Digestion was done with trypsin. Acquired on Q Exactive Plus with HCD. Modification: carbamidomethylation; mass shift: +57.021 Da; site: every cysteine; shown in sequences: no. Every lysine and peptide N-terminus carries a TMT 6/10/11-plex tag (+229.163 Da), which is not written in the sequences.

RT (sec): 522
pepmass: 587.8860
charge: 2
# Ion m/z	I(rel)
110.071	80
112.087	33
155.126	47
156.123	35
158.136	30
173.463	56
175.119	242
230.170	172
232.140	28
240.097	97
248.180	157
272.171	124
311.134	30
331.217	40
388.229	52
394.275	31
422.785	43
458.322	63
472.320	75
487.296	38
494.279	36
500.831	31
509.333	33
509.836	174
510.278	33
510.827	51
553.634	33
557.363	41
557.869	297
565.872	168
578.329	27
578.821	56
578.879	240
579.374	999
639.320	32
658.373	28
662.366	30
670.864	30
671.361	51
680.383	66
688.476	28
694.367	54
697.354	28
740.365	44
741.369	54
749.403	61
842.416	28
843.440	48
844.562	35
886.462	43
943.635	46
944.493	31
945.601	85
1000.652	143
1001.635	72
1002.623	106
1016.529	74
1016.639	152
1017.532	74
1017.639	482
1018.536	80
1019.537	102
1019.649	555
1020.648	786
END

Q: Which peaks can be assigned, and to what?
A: 112.087 is imm R-NH3 | 175.119 is y(1) | 230.170 is tag ion | 232.140 is y(2) | 388.229 is y(4) | 422.785 is b(4)^2 | 472.320 is b(5)^2 | 487.296 is y(5) | 500.831 is b(6)^2 | 578.879 is p-H2O^2 | 579.374 is p-NH3^2 | 688.476 is b(2) | 844.562 is b(4) | 943.635 is b(5) | 1000.652 is b(6)

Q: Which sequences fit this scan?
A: KTVGVGR (confidence 0.90)
Probable co-eluting peptide: TYPASHIR, charge 2, m/z 587.33; its peaks: 494.279 is b(2) | 662.366 is b(4) | 680.383 is y(6) | 749.403 is b(5) | 843.440 is y(7) | 886.462 is b(6)